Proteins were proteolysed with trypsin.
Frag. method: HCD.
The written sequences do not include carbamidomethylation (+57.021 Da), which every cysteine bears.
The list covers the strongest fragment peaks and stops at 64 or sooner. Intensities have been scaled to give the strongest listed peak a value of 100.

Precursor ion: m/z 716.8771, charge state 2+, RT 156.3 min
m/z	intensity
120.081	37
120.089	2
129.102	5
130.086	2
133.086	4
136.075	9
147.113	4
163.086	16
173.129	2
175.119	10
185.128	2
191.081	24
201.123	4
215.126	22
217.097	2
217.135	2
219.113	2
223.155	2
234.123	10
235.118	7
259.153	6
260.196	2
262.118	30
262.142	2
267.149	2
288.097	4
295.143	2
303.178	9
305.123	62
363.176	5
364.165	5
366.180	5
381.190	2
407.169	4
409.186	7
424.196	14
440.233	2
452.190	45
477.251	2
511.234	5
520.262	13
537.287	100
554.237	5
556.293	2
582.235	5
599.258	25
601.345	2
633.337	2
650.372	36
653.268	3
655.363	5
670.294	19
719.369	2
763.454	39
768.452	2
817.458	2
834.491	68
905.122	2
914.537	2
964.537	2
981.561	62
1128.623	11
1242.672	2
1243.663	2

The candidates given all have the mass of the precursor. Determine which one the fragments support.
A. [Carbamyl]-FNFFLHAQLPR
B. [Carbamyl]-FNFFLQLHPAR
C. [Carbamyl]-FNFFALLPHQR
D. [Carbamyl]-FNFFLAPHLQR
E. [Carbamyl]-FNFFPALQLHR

C; [Carbamyl]-FNFFALLPHQR. In terms of matched b and y ions, the counts are 9 for A, 9 for B, 15 for C, 11 for D and 9 for E.

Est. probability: 99%
Fragment annotation: 120.08 imm(F) | 163.09 a1 | 175.12 y1 | 185.13 internal-AL | 191.08 b1 | 219.11 internal-FA | 234.12 internal-NF-CO | 235.12 internal-PH | 262.12 internal-NF | 267.15 internal-FF-CO | 288.10 b2-NH3 | 295.14 internal-FF | 303.18 y2 | 305.12 b2 | 363.18 internal-PHQ | 366.18 internal-FFA | 409.19 internal-NFF | 424.20 a3 | 440.23 y3 | 452.19 b3 | 520.26 y4-NH3 | 537.29 y4 | 582.24 b4-NH3 | 599.26 b4 | 633.34 y5-NH3 | 650.37 y5 | 653.27 b5-NH3 | 670.29 b5 | 763.45 y6 | 817.46 y7-NH3 | 834.49 y7 | 964.54 y8-NH3 | 981.56 y8 | 1128.62 y9 | 1242.67 y10